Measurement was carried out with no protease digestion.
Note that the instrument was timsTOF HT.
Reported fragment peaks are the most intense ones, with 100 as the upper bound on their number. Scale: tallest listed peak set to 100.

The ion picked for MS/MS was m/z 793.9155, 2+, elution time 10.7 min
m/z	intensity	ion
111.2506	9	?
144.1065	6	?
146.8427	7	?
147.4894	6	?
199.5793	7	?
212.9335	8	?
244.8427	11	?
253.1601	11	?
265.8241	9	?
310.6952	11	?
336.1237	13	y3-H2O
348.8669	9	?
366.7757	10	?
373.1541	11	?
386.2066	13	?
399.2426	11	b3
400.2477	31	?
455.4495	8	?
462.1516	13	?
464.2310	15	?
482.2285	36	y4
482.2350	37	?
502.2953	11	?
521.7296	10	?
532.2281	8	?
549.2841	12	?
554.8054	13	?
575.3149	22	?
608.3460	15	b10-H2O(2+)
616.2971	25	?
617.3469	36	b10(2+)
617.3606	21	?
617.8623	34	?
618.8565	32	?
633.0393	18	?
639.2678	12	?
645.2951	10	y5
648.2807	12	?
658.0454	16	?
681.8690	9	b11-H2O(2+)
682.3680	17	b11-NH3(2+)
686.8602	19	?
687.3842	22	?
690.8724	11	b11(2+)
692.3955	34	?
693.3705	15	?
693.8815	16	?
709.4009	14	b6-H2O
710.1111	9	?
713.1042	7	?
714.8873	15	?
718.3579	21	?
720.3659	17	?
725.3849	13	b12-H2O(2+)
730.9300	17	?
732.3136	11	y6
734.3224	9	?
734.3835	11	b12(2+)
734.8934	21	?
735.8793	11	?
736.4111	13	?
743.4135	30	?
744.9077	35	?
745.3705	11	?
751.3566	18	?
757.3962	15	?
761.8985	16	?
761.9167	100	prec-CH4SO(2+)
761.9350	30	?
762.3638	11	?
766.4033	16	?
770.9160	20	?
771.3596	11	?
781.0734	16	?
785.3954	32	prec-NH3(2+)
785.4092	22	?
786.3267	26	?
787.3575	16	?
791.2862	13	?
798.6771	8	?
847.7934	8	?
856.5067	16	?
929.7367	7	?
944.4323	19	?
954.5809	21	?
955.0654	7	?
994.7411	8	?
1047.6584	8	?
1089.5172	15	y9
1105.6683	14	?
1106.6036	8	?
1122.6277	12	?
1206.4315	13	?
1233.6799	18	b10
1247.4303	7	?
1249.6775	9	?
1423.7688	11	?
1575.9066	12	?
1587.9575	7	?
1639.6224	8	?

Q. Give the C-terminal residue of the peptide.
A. Residue: threonine (T).

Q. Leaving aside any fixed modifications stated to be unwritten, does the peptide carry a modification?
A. Yes. Reportable: acetylation on the N-terminus and oxidation on M11.

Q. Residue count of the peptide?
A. A total of 13 residues.

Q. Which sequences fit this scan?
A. (+42.01)-SIRVTQKSYKM(+15.99)ST
Confidence: 0.99
Other contenders: none

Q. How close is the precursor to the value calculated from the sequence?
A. Taking 793.9140 as the calculated m/z, the error equals +1.9 ppm.

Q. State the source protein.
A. Keratin, type II cytoskeletal 8 (Krt8, P11679), residues 2 to 14.